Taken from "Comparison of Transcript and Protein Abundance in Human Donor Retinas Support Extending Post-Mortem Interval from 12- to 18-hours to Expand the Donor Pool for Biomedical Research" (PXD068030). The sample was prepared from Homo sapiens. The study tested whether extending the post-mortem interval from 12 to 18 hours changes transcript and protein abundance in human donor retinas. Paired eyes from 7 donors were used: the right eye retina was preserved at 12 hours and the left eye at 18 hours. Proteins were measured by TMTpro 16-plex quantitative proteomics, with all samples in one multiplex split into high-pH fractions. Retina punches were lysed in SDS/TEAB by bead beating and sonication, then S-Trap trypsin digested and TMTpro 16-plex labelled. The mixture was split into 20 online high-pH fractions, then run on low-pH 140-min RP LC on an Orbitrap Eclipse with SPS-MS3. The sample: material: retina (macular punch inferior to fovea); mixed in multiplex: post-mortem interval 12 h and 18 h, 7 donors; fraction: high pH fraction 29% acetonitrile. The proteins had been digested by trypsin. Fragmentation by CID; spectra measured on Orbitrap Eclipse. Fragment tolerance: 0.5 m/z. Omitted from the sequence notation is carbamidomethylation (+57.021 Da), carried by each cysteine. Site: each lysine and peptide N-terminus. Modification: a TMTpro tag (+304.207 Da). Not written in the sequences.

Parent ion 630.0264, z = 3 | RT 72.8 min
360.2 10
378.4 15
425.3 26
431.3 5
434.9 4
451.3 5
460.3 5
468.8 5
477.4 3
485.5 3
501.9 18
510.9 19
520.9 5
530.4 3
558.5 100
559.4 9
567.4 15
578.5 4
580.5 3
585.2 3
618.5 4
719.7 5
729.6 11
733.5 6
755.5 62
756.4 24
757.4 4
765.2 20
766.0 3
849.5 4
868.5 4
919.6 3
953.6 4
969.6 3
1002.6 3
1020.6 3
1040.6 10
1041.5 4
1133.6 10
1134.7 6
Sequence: VTEVWTLPQVAGQR 99%
Molecular formula: C79[13C]7H139N21[15N]2O24
Calculated monoisotopic mass: 1887.0539 Da
Matched intensity: 74%
Backbone bonds with an ion: 7 of 13
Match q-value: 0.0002
Source protein: Retinol-binding protein 3 (RBP3, P10745)
Protein positions: 820-833
Order not fixed by the main ion series: V1-V4, P8-Q9, G12-R14
Peaks accounted for: 360.2 [y3+], 431.3 [y4+], 530.4 [y5+], 755.5 [y7+], 378.4 [y7++], 868.5 [y8+], 434.9 [y8++], 969.6 [y9+], 485.5 [y9++], 578.5 [y10++], 733.5 [b4+], 919.6 [b5+], 1020.6 [b6+], 510.9 [b6++], 1133.6 [b7+], 567.4 [b7++], 729.6 [b10++], 765.2 [b11++], 1002.6 [b6-H2O+], 558.5 [b7-H2O++], 477.4 [a2+], 756.4 [y7+ M+1], 1134.7 [b7+ M+1]